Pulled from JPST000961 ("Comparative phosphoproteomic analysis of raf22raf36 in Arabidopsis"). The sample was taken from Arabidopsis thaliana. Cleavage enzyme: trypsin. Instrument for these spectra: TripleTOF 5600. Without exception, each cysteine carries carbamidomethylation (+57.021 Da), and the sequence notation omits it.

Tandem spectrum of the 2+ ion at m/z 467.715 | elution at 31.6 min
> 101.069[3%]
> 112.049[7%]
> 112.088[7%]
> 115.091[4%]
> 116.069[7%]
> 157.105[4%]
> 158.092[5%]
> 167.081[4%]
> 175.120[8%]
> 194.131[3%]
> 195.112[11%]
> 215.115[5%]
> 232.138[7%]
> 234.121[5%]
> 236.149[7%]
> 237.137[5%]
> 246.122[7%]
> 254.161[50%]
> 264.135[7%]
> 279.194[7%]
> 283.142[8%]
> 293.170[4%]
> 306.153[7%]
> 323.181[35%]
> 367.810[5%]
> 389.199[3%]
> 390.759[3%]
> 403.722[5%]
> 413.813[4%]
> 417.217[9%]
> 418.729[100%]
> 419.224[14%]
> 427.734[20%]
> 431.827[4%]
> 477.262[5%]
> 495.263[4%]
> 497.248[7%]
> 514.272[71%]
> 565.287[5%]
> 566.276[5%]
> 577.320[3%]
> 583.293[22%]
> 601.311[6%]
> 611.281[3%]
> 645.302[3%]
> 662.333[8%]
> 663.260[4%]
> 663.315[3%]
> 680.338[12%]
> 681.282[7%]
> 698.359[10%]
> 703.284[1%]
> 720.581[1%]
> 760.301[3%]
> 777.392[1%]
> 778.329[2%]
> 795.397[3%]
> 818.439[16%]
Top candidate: RPS[Phospho]PGQGR (99%)
Chemical formula: C34H60N15O14P
Share of listed intensity explained: 66%
Backbone bonds with an ion: 6 of 7
Interpreted peaks:
  418.729 precursor-H3PO4++
  514.272 y5+
  254.161 b2+
  323.181 b3-H3PO4+
  583.293 y6-H3PO4+
  680.338 y7-H3PO4+
  417.217 y4+
  283.142 int PGQ
  662.333 b7-H3PO4+
  175.120 y1+
  112.088 R-NH3 immonium
  236.149 b2-H2O+
  497.248 y5-NH3+
  232.138 y2+
  681.282 y6+
  158.092 y1-NH3+
  477.262 b5-H3PO4+
  215.115 y2-NH3+
  237.137 b2-NH3+
  663.260 y6-H2O+
  101.069 Q immonium
  760.301 b7+
  778.329 y7+
  703.284 b6+